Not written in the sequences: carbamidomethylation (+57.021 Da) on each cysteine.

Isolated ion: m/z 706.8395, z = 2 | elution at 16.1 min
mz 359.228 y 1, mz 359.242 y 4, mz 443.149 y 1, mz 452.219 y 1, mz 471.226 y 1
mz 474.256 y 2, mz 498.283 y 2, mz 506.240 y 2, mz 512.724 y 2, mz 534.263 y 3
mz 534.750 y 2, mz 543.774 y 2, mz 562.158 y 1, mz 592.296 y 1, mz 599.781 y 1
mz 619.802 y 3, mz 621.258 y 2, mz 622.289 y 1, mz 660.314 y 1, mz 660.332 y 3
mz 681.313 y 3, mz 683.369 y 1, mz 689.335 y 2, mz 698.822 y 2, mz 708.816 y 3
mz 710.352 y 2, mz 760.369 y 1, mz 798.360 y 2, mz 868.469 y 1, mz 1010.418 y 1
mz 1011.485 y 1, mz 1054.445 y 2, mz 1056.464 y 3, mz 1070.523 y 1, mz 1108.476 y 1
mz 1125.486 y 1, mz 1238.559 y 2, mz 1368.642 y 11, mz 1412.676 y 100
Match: TPEPERDNDAIR
Confidence in the match: high, 90%
Mass error: -3.3 ppm; Bond coverage: 4 of 11; Measured neutral mass: 1411.664 Da; Stretches of unproven order: T1-R6, D7-D9
Fragment assignments:
| m/z | ion |
|---|---|
| 359.242 | y3 |
| 534.263 | y9-H2O^2+ |
| 534.750 | y9-NH3^2+ |
| 710.352 | b6 |
| 1054.445 | b9 |
| 1108.476 | b10-NH3 |
| 1125.486 | b10 |
| 1238.559 | b11 |
| 1412.676 | p |

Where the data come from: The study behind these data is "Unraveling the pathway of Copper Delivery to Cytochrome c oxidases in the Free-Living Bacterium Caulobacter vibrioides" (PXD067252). Biological source: Caulobacter vibrioides NA1000. Sample conditions: strain: NA1000; material: whole cells. The enzyme used for digestion was trypsin. The peptides were measured on timsTOF Pro.